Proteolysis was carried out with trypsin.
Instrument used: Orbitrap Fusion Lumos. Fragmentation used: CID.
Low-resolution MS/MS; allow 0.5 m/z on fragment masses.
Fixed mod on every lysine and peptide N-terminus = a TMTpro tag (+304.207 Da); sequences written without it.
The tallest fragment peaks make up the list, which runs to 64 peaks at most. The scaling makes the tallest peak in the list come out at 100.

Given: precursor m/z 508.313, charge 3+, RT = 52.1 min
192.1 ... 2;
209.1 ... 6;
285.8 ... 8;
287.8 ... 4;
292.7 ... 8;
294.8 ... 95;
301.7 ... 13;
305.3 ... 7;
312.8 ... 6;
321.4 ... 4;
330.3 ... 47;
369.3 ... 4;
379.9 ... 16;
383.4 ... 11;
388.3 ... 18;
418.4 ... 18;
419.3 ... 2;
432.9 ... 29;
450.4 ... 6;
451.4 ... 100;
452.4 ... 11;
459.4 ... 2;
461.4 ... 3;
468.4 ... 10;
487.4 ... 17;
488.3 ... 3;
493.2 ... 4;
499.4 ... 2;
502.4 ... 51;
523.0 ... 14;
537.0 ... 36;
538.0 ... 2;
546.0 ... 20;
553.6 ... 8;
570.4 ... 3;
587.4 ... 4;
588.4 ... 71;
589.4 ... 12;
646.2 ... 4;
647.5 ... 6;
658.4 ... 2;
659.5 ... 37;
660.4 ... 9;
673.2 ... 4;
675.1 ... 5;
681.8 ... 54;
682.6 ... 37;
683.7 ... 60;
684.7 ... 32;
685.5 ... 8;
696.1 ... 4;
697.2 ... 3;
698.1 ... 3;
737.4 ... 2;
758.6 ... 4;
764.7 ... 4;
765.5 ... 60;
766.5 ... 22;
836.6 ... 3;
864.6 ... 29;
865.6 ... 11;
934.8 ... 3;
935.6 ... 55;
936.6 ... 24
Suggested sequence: RQAVTN(deam)PK
Confidence: 0.45
Alternatives: -
Fragment assignments:
451.4 y1
502.4 prec-H2O 3+
537.0 b7 2+
523.0 y7-H2O 2+
452.4 y1 iso1
461.4 b1